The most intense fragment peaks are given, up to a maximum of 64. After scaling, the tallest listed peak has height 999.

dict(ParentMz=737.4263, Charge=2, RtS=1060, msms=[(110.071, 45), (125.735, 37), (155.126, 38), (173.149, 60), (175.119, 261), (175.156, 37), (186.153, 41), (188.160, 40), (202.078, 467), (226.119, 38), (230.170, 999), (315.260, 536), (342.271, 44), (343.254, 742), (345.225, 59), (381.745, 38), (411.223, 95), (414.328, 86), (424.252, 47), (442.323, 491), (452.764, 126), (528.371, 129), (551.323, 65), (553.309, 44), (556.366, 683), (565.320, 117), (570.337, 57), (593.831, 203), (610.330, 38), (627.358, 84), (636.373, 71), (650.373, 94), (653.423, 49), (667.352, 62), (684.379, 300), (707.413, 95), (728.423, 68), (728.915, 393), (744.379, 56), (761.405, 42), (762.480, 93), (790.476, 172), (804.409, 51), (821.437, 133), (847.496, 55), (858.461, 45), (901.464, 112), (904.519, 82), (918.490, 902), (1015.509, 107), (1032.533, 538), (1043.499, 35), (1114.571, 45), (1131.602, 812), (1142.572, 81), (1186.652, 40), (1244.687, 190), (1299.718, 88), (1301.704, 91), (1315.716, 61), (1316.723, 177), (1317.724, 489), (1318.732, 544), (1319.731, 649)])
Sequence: (+229.16)-IVNPHGGPQGIR - secure
Modified residues: a TMT 6/10/11-plex tag on the N-terminus
Precursor mass error: -2.3 ppm
Share of listed intensity explained: 71%
Backbone bonds with an ion: 10 of 11
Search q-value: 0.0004
Observed mass: 1472.838 Da
Cleavage: one end was not made by the enzyme
Order not fixed by the main ion series: P8-Q9
Explained peaks: {"whole tag": 230.170, "y9+": 918.490, "y11+": 1131.602, "b1+": 343.254, "b3+": 556.366, "y10+": 1032.533, "a1+": 315.260, "b2+": 442.323, "precursor-NH3++": 728.915, "y7+": 684.379, "y1+": 175.119, "b10++": 593.831, "b5+": 790.476, "y8+": 821.437, "a3+": 528.371, "b7++": 452.764, "b9++": 565.320, "y9-NH3+": 901.464, "y10-NH3+": 1015.509, "y8++": 411.223, "b11++": 650.373, "a5+": 762.480, "a2+": 414.328, "y6+": 627.358, "b7+": 904.519, "precursor-H2O++": 728.423, "y7-NH3+": 667.352, "y3+": 345.225, "y5+": 570.337, "b6+": 847.496, "y8-NH3+": 804.409, "b4+": 653.423, "b6++": 424.252, "y11-NH3+": 1114.571, "immonium H": 110.071, "y5-NH3+": 553.309, "b10+": 1186.652, "PQ internal": 226.119, "y6-NH3+": 610.330}

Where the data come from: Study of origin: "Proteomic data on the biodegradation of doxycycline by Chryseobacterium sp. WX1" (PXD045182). Sample organism: Chryseobacterium sp. P567. Sample conditions: strain: WX1; material: cells; time: 24 h; medium: doxycycline degradation medium. enzyme=trypsin. Fragmentation was carried out by HCD, with Orbitrap Exploris 480 as the instrument.